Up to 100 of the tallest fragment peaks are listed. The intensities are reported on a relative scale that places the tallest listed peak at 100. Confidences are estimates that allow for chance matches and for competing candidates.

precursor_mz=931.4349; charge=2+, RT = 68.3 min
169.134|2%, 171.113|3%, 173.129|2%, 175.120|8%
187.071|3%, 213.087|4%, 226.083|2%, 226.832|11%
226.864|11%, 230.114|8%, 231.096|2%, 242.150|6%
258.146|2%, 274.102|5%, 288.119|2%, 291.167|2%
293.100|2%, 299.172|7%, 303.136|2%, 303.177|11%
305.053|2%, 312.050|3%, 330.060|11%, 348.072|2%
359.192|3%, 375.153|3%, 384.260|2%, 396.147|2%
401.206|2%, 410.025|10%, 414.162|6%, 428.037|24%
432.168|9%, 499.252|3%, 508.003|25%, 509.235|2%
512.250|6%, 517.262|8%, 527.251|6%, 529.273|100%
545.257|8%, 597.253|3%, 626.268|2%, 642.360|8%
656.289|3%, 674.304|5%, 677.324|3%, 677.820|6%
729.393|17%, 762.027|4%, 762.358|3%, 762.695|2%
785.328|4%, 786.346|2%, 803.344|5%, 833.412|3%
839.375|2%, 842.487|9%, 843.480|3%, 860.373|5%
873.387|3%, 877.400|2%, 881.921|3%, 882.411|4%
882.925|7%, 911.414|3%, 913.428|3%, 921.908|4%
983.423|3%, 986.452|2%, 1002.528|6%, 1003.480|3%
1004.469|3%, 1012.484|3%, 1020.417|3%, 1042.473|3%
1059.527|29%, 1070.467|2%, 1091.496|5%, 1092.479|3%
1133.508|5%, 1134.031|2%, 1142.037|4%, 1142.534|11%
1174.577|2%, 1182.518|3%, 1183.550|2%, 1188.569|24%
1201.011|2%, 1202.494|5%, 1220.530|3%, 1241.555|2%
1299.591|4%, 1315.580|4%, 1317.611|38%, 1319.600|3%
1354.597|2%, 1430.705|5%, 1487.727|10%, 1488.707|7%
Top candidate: SGETGIEEGC(+57.02)LSIPEQR
Reliability: almost certain
Elemental formula: C75H124N22O31S
Monoisotopic mass: 1860.8524 Da
Precursor mass error: +1.6 ppm
Share of listed intensity explained: 56%
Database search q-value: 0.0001
Protein's organism: Escherichia coli
Stretches of unproven order: S1-E3, P14-E15
Fragment ions: 529.273 [y4] | 1317.611 [y11] | 1059.527 [y9] | 1188.569 [y10] | 729.393 [y6] | 303.177 [y2] | 1487.727 [y13] | 432.168 [b5] | 842.487 [y7] | 642.360 [y5] | 175.120 [y1] | 545.257 [b6] | 517.262 [a6] | 414.162 [b5-H2O] | 527.251 [b6-H2O] | 512.250 [y4-NH3] | 1202.494 [b12-H2O] | 674.304 [b7] | 274.102 [b3] | 803.344 [b8] | 1430.705 [y12] | 860.373 [b9] | 785.328 [b8-H2O] | 1299.591 [y11-H2O] | 1315.580 [b13-H2O] | 213.087 [int ET-H2O] | 656.289 [b7-H2O] | 375.153 [b4] | 171.113 [int GI] | 187.071 [int GE] | 1220.530 [b12] | 401.206 [int ETGI] | 288.119 [int GET] | 231.096 [int ET]

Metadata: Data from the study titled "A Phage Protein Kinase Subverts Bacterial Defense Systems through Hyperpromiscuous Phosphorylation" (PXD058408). The sample was prepared from Escherichia coli. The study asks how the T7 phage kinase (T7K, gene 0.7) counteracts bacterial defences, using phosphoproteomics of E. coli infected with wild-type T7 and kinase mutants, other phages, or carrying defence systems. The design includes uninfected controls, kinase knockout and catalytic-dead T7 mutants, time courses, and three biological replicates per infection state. Experimental condition: material: cells. Digestion: trypsin. Fragmentation mode: HCD.